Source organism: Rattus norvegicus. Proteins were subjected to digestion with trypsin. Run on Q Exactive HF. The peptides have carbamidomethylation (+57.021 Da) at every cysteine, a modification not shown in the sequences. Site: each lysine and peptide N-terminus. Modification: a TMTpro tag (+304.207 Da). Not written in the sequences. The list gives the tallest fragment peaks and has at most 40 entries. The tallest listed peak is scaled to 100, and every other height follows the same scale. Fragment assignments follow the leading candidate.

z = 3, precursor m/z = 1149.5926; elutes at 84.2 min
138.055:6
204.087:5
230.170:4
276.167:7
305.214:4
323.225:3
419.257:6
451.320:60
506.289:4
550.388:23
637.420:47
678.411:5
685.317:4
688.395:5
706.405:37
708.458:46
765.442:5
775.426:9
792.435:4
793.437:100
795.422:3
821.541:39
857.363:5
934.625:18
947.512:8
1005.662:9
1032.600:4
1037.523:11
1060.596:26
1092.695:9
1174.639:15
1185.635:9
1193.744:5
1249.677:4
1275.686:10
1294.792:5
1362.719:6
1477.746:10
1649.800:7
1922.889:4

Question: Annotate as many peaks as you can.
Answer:
* 451.320 = y1+
* 550.388 = y2+
* 637.420 = y3+
* 708.458 = y4+
* 821.541 = y5+
* 934.625 = y6+
* 1005.662 = y7+
* 1092.695 = y8+
* 1193.744 = y9+
* 1294.792 = y10+
* 419.257 = b1+
* 506.289 = b2+
* 706.405 = b4+
* 793.437 = b5+
* 947.512 = b7+
* 1060.596 = b8+
* 1174.639 = b9+
* 1275.686 = b10+
* 1362.719 = b11+
* 1477.746 = b12+
* 1649.800 = b14+
* 1922.889 = b17+
* 688.395 = b4-H2O+
* 775.426 = b5-H2O+
* 678.411 = a4+
* 765.442 = a5+
* 1032.600 = a8+
* 305.214 = cleaved tag

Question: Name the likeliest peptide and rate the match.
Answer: NSSLSPGLNTSN[Deamidated]GDGSETETTSAILASVK (confidence 98%)